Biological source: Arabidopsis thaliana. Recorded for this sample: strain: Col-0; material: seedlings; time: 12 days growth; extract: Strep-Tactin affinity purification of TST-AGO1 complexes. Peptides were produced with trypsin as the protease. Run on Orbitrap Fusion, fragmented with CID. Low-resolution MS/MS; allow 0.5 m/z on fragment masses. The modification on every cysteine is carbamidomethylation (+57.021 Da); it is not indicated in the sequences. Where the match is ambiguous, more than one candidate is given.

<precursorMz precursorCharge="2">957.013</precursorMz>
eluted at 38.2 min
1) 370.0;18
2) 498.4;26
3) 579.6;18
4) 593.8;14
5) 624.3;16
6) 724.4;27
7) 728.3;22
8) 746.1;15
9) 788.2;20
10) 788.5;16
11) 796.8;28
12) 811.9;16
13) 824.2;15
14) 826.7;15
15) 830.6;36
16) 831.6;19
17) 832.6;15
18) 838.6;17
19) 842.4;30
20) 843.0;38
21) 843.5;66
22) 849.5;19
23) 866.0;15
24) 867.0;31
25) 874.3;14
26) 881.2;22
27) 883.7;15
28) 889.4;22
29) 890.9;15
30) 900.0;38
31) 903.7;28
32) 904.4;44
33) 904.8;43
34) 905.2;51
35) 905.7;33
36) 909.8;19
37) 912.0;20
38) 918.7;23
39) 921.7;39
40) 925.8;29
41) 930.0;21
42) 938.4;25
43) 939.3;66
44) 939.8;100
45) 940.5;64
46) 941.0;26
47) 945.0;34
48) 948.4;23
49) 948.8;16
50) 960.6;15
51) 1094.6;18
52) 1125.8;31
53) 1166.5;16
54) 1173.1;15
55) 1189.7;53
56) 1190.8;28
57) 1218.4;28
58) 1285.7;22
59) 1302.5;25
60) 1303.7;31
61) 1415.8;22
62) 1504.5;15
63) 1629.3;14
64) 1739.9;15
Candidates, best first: {"VGKNVIIANSEGIQEADR": 0.90}
Modified residues: none
Calculated monoisotopic mass: 1912.0014 Da
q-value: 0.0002
Measured neutral mass: 1912.011 Da
Ions assigned: 788.5 = y7, 1189.7 = y11, 1302.5 = y12, 1415.8 = y13, 498.4 = b5, 724.4 = b7, 909.8 = b9, 1125.8 = b11, 1285.7 = y12-NH3, 1739.9 = y16-NH3, 948.4 = p-H2O++, 1190.8 = y11 13C